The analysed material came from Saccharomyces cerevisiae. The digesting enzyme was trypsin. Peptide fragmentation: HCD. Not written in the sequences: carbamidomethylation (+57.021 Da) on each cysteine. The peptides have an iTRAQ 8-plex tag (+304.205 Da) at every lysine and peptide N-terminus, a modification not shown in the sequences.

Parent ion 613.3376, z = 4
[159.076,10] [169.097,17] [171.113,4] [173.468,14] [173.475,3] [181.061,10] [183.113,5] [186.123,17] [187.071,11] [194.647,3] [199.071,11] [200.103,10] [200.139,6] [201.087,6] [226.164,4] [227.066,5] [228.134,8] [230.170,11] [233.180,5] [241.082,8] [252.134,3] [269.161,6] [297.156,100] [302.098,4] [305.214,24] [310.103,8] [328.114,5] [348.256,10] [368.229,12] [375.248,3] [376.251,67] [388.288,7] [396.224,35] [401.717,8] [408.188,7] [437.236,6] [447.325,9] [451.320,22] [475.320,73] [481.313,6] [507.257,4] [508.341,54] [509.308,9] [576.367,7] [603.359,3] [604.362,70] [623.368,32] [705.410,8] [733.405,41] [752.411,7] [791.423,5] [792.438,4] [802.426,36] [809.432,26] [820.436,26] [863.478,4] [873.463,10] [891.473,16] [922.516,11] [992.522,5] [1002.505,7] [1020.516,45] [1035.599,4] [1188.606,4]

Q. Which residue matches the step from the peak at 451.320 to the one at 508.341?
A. A difference of 57.021 is observed; it matches glycine (G), residue mass 57.021.

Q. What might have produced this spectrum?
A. AVEESAEPAQVILGEDGK - confident

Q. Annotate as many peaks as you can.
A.
159.076,internal SA
169.097,internal PA
171.113,internal LG
187.071,internal GE
200.103,internal AQ
200.139,internal QV-CO
201.087,internal AE
226.164,y1++
228.134,internal QV
297.156,internal PAQ
302.098,internal GED
305.214,whole tag
348.256,a1+
376.251,b1+
396.224,internal PAQV
447.325,a2+
451.320,y1+
475.320,b2+
508.341,y2+
509.308,internal PAQVI
576.367,a3+
604.362,b3+
623.368,y3+
705.410,a4+
733.405,b4+
752.411,y4+
791.423,y5-H2O+
792.438,a5+
802.426,b5-H2O+
809.432,y5+
820.436,b5+
863.478,a6+
873.463,b6-H2O+
891.473,b6+
922.516,y6+
992.522,a7+
1002.505,b7-H2O+
1020.516,b7+
1035.599,y7+
1188.606,b9+

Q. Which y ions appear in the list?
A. y1, y2, y3, y4, y5, y6 and y7.